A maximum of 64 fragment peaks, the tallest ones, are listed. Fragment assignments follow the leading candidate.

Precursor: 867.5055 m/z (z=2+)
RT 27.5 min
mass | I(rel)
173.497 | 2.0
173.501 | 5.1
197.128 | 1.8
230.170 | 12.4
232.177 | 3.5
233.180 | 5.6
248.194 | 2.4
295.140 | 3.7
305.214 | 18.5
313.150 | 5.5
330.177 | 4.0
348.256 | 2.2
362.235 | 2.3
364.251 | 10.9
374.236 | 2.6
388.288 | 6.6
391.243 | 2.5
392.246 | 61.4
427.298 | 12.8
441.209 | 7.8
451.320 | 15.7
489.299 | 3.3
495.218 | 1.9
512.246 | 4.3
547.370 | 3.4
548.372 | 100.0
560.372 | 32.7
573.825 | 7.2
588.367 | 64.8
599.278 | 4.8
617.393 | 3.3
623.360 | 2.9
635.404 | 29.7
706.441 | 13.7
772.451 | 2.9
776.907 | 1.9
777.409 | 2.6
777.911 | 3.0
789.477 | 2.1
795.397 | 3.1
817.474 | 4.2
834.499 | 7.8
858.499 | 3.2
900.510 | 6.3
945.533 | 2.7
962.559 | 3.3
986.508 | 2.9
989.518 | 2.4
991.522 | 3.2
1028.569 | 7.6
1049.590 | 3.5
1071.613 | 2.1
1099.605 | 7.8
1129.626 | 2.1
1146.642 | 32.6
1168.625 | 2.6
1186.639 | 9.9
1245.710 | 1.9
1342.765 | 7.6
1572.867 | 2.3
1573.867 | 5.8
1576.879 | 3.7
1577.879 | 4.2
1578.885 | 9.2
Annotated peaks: PV internal at 197.128, PSQ-H2O internal at 295.140, intact tag at 305.214, PSQ internal at 313.150, a1 at 364.251, b1 at 392.246, PSQQ internal at 441.209, y1 at 451.320, b2 at 489.299, PSQQA internal at 512.246, y2 at 548.372, a3 at 560.372, y8²⁺ at 573.825, b3 at 588.367, PSQQAS internal at 599.278, y3-H2O at 617.393, y9²⁺ at 623.360, y3 at 635.404, y4 at 706.441, b5 at 772.451, y5-NH3 at 817.474, y5 at 834.499, prec-H2O²⁺ at 858.499, b6 at 900.510, y6-NH3 at 945.533, y6 at 962.559, b7 at 1028.569, y7 at 1049.590, a8 at 1071.613, b8 at 1099.605, y8-NH3 at 1129.626, y8 at 1146.642, b9-H2O at 1168.625, b9 at 1186.639, y9 at 1245.710, y10 at 1342.765
Ranking:
1. [+304.2071]-SPVPSQQASPK[+304.2071]	0.99
Molecular formula: C64[13C]14H130N16[15N]4O23; Error: -0.2 ppm; Matched intensity: 81%; Bonds covered: 10 of 10; Precursor neutral mass: 1732.996 Da; Order not fixed by the main ion series: none

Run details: The origin of the sample is Rattus norvegicus. Peptides were generated by digestion with trypsin. The fragmentation method was HCD, and the measurements were made on Orbitrap Fusion.